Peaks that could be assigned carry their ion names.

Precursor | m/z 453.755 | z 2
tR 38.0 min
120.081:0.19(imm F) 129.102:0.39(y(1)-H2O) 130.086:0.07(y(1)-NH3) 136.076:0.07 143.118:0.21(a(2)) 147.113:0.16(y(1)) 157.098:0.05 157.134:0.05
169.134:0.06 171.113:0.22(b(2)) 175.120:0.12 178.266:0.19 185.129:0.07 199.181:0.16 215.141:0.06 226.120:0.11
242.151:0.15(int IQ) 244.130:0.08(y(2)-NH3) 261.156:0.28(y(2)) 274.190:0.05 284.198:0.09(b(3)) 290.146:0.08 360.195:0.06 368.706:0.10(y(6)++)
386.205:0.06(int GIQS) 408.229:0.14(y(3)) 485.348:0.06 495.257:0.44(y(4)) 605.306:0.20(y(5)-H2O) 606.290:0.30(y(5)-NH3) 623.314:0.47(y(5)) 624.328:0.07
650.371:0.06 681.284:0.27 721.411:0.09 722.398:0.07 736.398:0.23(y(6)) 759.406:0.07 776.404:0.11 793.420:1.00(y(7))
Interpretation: LGIQSFNK (confidence 99%)
Mods: none
Matched intensity: 71%
Bond coverage: 7 of 7
Protein match: Hematopoietic progenitor cell antigen CD34 (Cd34, Q64314)
Residues: 267-274
Organism: Mus musculus
Stretches of unproven order: none

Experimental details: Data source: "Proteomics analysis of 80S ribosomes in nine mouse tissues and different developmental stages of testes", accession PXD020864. This one is from Mus musculus. Sample conditions: material: kidney; time: adult; extract: 80S ribosome (monosome) proteins. Protease: trypsin. Peptides were fragmented with HCD and the spectra were recorded on Orbitrap Fusion Lumos.